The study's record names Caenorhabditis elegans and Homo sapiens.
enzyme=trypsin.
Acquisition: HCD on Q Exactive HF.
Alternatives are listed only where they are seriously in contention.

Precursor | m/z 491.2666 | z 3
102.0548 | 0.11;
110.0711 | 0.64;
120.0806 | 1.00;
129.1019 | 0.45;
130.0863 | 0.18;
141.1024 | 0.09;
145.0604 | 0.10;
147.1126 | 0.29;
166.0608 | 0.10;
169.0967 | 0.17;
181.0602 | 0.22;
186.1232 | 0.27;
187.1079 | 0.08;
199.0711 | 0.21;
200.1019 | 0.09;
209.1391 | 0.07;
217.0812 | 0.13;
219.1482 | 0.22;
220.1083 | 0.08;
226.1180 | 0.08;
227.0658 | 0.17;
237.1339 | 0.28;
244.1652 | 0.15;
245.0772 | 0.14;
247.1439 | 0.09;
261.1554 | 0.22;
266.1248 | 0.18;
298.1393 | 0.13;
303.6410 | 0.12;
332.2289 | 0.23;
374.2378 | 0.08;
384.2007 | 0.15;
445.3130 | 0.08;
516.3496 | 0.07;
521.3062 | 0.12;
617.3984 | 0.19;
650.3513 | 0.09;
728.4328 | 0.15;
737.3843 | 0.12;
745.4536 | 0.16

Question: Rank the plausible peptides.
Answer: EDVFVHQTAIK(cam)K
Confidence in the match: 0.90

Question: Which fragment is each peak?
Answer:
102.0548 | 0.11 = a1;
110.0711 | 0.64 = immonium H;
120.0806 | 1.00 = immonium F;
129.1019 | 0.45 = y1-H2O;
130.0863 | 0.18 = y1-NH3;
141.1024 | 0.09 = ?;
145.0604 | 0.10 = ?;
147.1126 | 0.29 = y1;
166.0608 | 0.10 = ?;
169.0967 | 0.17 = ?;
181.0602 | 0.22 = ?;
186.1232 | 0.27 = ?;
187.1079 | 0.08 = ?;
199.0711 | 0.21 = ?;
200.1019 | 0.09 = ?;
209.1391 | 0.07 = int(VH-CO);
217.0812 | 0.13 = a2;
219.1482 | 0.22 = int(VF-CO);
220.1083 | 0.08 = ?;
226.1180 | 0.08 = ?;
227.0658 | 0.17 = b2-H2O;
237.1339 | 0.28 = int(VH);
244.1652 | 0.15 = ?;
245.0772 | 0.14 = b2;
247.1439 | 0.09 = int(VF);
261.1554 | 0.22 = ?;
266.1248 | 0.18 = int(HQ);
298.1393 | 0.13 = ?;
303.6410 | 0.12 = ?;
332.2289 | 0.23 = y2;
374.2378 | 0.08 = ?;
384.2007 | 0.15 = int(FVH);
445.3130 | 0.08 = y3;
516.3496 | 0.07 = y4;
521.3062 | 0.12 = ?;
617.3984 | 0.19 = y5;
650.3513 | 0.09 = ?;
728.4328 | 0.15 = y6-NH3;
737.3843 | 0.12 = ?;
745.4536 | 0.16 = y6

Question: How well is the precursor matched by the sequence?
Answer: From the calculated m/z, 491.2683, an error of -3.5 ppm follows.

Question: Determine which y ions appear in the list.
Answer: y1, y2, y3, y4, y5 and y6.

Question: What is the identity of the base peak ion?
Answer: The peak at m/z 120.0806 is assigned to immonium F, which represents the immonium ion of phenylalanine.